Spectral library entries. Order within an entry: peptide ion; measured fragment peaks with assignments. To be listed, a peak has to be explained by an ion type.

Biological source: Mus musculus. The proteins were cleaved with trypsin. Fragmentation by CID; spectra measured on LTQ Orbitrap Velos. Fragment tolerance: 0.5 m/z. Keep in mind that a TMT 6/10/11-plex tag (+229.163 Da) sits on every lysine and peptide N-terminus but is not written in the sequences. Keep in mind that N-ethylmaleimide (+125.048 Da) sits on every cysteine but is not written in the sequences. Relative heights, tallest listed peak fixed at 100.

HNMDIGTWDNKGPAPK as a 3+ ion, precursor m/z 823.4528
473.3	32	y2+
585.5	100	y7++
641.4	13	y4+
698.4	25	y5+
727.4	41	b4+
735.9	13	y9++
815.0	19	y11++
840.4	8	b5+
871.6	60	y12++
886.1	31	b11++
914.5	21	b12++
994.6	14	y14++
998.4	32	b7+ or b14++
1051.7	21	y15++
1299.5	48	b9+
1300.5	13	b9+ isotope
ID confidence: almost certain, 99%

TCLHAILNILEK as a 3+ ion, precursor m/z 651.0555
376.2	44	y1+
377.2	7	y1+ isotope
405.3	12	b4++
440.9	31	b5++
497.4	41	b6++
505.3	40	y2+
506.3	9	y2+ isotope
553.9	45	b7++
611.0	100	b8++
618.4	70	y3+
619.3	12	y3+ isotope
667.4	81	b9++
723.9	34	b10++
731.5	25	y4+
788.5	64	b11++
845.5	24	y5+
958.6	12	y6+
ID confidence: almost certain, 99%